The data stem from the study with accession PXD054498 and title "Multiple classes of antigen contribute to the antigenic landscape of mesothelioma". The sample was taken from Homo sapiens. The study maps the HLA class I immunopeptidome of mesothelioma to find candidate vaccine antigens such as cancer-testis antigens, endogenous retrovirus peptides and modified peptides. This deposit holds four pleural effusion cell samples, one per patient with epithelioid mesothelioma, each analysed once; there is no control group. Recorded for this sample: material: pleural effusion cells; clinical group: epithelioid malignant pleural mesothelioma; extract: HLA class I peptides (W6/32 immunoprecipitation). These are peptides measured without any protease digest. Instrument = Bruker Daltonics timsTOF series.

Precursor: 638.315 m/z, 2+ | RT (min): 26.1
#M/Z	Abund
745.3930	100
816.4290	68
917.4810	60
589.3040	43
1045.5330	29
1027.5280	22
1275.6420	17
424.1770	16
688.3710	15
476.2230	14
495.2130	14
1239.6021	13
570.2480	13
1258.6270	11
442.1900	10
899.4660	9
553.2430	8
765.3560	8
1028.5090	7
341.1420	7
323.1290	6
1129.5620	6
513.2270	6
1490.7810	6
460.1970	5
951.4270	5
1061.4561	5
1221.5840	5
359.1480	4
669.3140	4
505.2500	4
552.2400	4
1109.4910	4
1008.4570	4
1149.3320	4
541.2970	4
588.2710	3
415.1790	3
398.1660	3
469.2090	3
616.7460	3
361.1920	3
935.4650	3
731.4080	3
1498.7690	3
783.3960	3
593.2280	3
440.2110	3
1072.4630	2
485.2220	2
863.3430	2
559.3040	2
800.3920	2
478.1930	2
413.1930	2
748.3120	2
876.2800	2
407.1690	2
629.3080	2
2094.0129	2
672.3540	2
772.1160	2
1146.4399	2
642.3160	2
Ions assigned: y2 +RW (361.19); y3 +D (476.22); y4 +I (589.30); y5 +V (688.37); y6 +G (745.39); y7 +A (816.43); y8 +T (917.48); y9 +Q (1045.53); b3 +ETQ (359.15); b4 +T (460.20); b6 +AG (588.27); b8 +VI (800.39); y8-H2O (899.47); y9-H2O (1027.53); y9-NH3 (1028.51); y10-NH3 (1129.56); b3-H2O (341.14); b4-H2O (442.19); b5-H2O (513.23); b6-H2O (570.25); b7-H2O (669.31); b8-NH3 (783.40); parent-H2O++ (629.31)
Sequence: ETQTAGVIDRW - 0.99
Calculated mass: 1274.6255 Da; Cleavages seen: 8 of 10; Source protein: Nesprin-1 (SYNE1, Q8NF91); Residues: 8411-8421